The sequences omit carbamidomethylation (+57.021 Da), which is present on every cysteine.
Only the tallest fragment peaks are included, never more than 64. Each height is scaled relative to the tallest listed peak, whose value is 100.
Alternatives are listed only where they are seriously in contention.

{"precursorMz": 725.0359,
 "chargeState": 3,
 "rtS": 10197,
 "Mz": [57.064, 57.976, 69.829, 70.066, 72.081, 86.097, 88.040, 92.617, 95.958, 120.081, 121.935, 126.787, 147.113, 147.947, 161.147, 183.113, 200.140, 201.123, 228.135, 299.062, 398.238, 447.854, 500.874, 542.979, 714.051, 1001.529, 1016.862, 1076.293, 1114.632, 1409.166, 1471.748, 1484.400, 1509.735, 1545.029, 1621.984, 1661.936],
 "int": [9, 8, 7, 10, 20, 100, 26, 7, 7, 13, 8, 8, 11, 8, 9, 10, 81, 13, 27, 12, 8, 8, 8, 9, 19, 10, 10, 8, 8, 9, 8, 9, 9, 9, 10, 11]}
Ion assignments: {"y1": 147.113, "b2": 200.140, "b2-NH3": 183.113, "imm. P": 70.066, "imm. V": 72.081, "imm. L/I": 86.097, "imm. D": 88.040}
Call: AKAKASVDSSSELDDSAPAPVK (45%); else anything else (55%)
Precursor neutral mass: 2172.086 Da

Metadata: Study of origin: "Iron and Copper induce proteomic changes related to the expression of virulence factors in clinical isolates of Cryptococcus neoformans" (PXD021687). The sample was prepared from Cryptococcus neoformans VNI. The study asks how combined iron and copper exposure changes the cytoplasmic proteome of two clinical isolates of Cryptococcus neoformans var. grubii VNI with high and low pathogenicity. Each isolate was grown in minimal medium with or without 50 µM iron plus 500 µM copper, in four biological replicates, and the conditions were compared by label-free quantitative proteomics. Sample conditions: strain: clinical isolate 2807 (VNI); material: cytoplasmic protein extract of yeast cells; medium: minimal medium. The protease used was trypsin. The instrument in this experiment was Q Exactive HF.